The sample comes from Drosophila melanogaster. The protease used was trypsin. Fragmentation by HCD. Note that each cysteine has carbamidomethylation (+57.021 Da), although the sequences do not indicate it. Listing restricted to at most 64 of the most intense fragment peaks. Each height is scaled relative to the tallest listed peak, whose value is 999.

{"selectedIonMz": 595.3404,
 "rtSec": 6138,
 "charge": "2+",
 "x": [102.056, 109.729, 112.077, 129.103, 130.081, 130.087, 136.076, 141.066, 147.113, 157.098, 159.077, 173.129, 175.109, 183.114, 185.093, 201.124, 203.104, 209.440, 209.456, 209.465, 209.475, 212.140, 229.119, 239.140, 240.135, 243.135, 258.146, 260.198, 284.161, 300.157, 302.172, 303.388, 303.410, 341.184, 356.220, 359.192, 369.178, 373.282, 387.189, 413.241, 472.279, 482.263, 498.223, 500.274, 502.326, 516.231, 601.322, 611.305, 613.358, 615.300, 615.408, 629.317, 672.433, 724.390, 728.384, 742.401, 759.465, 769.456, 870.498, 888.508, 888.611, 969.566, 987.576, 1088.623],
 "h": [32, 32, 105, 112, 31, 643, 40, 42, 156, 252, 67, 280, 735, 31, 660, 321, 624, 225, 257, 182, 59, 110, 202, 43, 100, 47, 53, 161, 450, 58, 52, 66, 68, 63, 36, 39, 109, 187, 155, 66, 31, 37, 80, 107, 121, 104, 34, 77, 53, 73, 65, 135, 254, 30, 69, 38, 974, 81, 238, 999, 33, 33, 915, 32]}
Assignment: TTVESGLEILK (0.99)
Mods: none | Molecular formula: C52H92N12O19 | Backbone bonds with an ion: 10 of 10 | Species: Drosophila melanogaster | Neutral mass: 1188.666 Da
Marked peaks: {"y1": 147.113, "y2": 260.198, "y3": 373.282, "y4": 502.326, "y5": 615.408, "y6": 672.433, "y7": 759.465, "y8": 888.508, "y9": 987.576, "y10": 1088.623, "b2": 203.104, "b3": 302.172, "y1-H2O": 129.103, "y1-NH3": 130.087, "y8-H2O": 870.498, "y9-H2O": 969.566, "b2-H2O": 185.093, "b3-H2O": 284.161, "a2": 175.109, "internal TV-CO": 173.129, "internal TV-H2O": 183.114, "internal TV": 201.124, "internal VE": 229.119, "internal SGL-H2O": 240.135, "internal LE": 243.135, "internal SGL": 258.146, "internal GLE": 300.157, "internal LEI": 356.220, "internal ESGL": 387.189, "internal GLEI": 413.241, "imm(E)": 102.056}